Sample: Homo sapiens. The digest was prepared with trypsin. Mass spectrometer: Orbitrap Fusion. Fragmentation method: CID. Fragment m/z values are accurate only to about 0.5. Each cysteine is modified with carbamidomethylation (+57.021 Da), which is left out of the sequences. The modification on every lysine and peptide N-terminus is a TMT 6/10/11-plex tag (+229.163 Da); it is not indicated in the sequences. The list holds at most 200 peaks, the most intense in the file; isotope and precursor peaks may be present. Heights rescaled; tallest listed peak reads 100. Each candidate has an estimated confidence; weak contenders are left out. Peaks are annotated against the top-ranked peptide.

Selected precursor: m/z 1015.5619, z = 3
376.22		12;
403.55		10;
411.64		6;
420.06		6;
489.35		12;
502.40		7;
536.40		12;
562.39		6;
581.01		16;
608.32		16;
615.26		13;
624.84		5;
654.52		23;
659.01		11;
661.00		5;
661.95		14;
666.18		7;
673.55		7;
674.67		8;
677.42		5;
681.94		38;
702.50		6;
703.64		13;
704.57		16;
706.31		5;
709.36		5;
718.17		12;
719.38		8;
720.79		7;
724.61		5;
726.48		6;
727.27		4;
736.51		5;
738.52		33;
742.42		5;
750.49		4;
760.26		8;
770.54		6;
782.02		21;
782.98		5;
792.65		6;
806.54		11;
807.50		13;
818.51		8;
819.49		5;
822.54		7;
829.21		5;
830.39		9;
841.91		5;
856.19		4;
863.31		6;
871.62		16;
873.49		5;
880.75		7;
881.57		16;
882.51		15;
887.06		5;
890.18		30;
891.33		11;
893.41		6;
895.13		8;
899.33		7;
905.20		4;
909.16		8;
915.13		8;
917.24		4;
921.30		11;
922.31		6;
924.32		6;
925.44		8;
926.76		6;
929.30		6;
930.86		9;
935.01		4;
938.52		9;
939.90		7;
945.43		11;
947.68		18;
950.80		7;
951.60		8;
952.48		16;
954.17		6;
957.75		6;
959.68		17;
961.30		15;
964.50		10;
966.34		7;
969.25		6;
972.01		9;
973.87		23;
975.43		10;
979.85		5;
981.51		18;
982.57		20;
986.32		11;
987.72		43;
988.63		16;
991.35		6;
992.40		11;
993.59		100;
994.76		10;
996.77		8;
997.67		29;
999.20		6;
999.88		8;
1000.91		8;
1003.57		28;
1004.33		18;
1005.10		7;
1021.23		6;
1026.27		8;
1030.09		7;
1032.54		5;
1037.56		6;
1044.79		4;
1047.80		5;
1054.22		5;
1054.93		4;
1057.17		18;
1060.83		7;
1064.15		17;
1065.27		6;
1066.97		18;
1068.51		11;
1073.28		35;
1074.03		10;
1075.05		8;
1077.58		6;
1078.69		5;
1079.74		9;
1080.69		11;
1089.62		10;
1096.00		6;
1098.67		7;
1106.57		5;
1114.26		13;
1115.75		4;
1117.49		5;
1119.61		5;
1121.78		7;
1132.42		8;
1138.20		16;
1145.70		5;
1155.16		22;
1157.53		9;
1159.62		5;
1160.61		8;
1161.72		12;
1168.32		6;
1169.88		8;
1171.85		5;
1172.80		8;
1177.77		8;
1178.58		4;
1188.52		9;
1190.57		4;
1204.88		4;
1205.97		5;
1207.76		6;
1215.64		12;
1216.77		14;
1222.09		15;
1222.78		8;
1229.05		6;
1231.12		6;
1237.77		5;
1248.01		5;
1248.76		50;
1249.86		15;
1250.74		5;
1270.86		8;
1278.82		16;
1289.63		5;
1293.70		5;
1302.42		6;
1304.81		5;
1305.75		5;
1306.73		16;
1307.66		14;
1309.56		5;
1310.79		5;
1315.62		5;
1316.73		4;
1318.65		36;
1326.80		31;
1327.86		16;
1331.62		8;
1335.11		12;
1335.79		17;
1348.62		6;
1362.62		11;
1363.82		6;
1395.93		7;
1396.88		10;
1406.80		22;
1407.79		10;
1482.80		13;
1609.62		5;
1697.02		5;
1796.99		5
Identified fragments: y1 +K (376.22) | y2 +L (489.35) | y5 +SEL (818.51) | y6 +Y (981.51) | y7 +V (1080.69) | y9 +PA (1248.76) | y10 +F (1395.93) | y11 +S (1482.80) | b4 (502.40) | b5 +L (615.26) | b6 +S (702.50) | b7 +Q (830.39) | b12 (1362.62) | b12^2 (681.94) | b13^2 +L (738.52) | b14^2 +S (782.02) | b16 +SF (1796.99) | b17^2 +P (947.68) | b20^2 +AVY (1114.26) | b21^2 +S (1157.53) | b22^2 +E (1222.09) | b23^2 +L (1278.82) | b24^2 +L (1335.11) | b16-H2O^2 (890.18) | b11 or y20^2 (1215.64) | y9 M+1 (1249.86)
Top candidate: GSGALSQSQAVFLSSFPAVYSELLK
How sure: 0.90
Calculated monoisotopic mass: 3043.6636 Da
Explained intensity: 19%
From protein: Dedicator of cytokinesis protein 4 (DOCK4, Q8N1I0)
Species: Homo sapiens
Observed mass: 3043.664 Da